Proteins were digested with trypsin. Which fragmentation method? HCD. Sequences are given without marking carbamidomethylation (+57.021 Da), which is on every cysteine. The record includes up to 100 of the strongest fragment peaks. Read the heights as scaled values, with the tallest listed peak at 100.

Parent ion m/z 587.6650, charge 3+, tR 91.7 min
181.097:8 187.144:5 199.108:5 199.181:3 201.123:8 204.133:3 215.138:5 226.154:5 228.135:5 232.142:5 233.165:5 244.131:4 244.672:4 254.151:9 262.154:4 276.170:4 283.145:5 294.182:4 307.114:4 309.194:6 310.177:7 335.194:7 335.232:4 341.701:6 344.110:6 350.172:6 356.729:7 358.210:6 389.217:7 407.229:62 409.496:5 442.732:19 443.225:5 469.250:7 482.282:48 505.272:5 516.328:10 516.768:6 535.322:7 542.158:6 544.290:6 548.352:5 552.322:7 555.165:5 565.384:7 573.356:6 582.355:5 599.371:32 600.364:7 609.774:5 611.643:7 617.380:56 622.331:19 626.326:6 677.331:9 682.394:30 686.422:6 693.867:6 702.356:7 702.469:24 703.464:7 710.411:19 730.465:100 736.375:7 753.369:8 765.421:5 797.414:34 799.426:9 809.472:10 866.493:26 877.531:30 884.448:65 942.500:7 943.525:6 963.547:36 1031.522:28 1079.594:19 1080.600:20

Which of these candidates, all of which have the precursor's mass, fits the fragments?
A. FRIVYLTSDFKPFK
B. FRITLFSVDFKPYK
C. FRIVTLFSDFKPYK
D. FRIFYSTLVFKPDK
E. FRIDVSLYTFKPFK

C
Per candidate, the matched b and y ions number 2 for A, 8 for B, 15 for C, 0 for D and 1 for E.

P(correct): 0.99
Labelled peaks: 187.144 internal TL-CO | 201.123 internal VT | 215.138 internal TL | 226.154 internal KP | 276.170 internal FK | 309.194 b5++ | 310.177 y2 | 341.701 y5++ | 356.729 b6-H2O++ | 389.217 y3-H2O | 407.229 y3 | 442.732 y7++ | 516.328 b4 | 535.322 y4 | 599.371 b5-H2O | 617.380 b5 | 682.394 y5 | 702.469 a6 | 730.465 b6 | 797.414 y6 | 799.426 b13-NH3++ | 877.531 b7 | 884.448 y7 | 1031.522 y8 | 1079.594 b9 | 1080.600 b9 isotope